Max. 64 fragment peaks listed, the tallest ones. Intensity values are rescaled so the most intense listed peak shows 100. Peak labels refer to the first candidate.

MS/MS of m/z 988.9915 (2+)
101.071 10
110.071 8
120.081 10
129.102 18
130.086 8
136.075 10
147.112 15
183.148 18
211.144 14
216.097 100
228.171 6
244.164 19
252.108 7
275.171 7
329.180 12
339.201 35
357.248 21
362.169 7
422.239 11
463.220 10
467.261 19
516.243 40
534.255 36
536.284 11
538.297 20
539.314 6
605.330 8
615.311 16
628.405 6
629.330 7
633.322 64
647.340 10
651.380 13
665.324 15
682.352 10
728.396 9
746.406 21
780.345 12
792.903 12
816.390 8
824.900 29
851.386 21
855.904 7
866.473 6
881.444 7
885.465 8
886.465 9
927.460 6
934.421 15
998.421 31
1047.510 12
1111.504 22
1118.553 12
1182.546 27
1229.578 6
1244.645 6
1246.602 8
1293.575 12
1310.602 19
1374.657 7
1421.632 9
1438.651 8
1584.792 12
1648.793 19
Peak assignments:
Imm-Q	101.07
Imm-F	120.08
y(1)-H2O+	129.10
y(1)-NH3+	130.09
y(1)+	147.11
internal IP-CO	183.15
internal IP	211.14
b(2)+	216.10
y(2)+	275.17
b(3)+	329.18
internal PLQ	339.20
y(3)+	422.24
internal PLQQ	467.26
y(4)+	536.28
internal PLQQA	538.30
b(5)+	539.31
internal PLQQAI	651.38
y(5)+	665.32
y(6)+	780.35
y(14)-CH4SO++	792.90
y(14)-NH3++	816.39
y(14)++	824.90
y(7)+	851.39
b(8)+	866.47
y(15)++	881.44
y(8)-CH4SO+	934.42
y(8)+	998.42
y(9)-CH4SO+	1047.51
y(9)+	1111.50
y(10)+	1182.55
y(11)-CH4SO+	1246.60
y(11)-NH3+	1293.58
y(11)+	1310.60
y(12)-CH4SO+	1374.66
y(12)-NH3+	1421.63
y(12)+	1438.65
y(14)-CH4SO+	1584.79
y(14)+	1648.79
Rank 1: TNIPLQQAIM(+15.99)ADENFQK
Reliability: 0.99
Lower-ranked matches: none found
PTMs: oxidation on M10
Monoisotopic mass: 1975.9673 Da
Precursor mass error: +0.6 ppm
Intensity explained: 63%
Backbone bonds with an ion: 14 of 16
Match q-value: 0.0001
Protein: Biotin carboxylase (VC_0295, Q9KV62)
Order not shown by the fragments: T1-N2, P4-L5

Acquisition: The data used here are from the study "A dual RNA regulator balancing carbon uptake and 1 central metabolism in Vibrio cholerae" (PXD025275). The sample was prepared from Vibrio cholerae O1 biovar El Tor str. N16961. Anti-FLAG co-immunoprecipitation from mid-log LB cultures; SP3 cleanup, reduction, alkylation, trypsin digestion; nanoLC on Acclaim PepMap C18 (50 cm) coupled to Q Exactive Plus; Proteome Discoverer SequestHT search. Protein digestion was performed with trypsin. MS2 spectra: HCD, acquired on Q Exactive Plus.